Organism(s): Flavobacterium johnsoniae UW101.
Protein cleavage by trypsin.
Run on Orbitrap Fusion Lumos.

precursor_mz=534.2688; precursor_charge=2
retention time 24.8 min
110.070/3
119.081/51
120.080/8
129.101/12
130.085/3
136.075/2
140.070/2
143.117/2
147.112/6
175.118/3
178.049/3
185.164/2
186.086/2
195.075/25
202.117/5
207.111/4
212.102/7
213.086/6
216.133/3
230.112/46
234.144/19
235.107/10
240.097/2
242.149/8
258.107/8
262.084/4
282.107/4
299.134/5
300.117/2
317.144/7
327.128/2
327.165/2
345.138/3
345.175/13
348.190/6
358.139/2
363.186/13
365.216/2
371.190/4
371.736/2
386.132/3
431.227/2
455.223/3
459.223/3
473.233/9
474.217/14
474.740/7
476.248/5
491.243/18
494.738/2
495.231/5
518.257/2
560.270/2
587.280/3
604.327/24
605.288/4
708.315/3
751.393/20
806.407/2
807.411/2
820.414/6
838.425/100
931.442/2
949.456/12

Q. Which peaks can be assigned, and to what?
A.
- y1, 147.112
- y2, 234.144
- y3, 363.186
- y4, 491.243
- y5, 604.327
- y6, 751.393
- y7, 838.425
- b2, 230.112
- b3, 317.144
- y1-H2O, 129.101
- y1-NH3, 130.085
- y2-H2O, 216.133
- y3-H2O, 345.175
- y4-H2O, 473.233
- y4-NH3, 474.217
- y7-H2O, 820.414
- y8-NH3, 949.456
- y8-H2O++, 474.740
- b2-H2O, 212.102
- b2-NH3, 213.086
- b3-H2O, 299.134
- b3-NH3, 300.117
- b5-NH3, 560.270
- a2, 202.117
- int. SF-CO, 207.111
- int. SF, 235.107
- int. QE-H2O, 240.097
- int. LQ, 242.149
- int. QE, 258.107
- int. QES-H2O, 327.128
- int. QES, 345.138
- int. SFL, 348.190
- int. LQE, 371.190
- int. QSFL, 476.248
- int. FLQE, 518.257
- imm(F), 120.080

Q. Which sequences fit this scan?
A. TQSFLQESK - high

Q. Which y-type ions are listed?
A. y1, y2, y3, y4, y5, y6 and y7.

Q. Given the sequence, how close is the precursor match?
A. The theoretical value, m/z 534.2720, yields a relative error of -6.0 ppm.

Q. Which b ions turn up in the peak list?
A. b2 and b3.

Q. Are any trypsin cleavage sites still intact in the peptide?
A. No missed cleavages.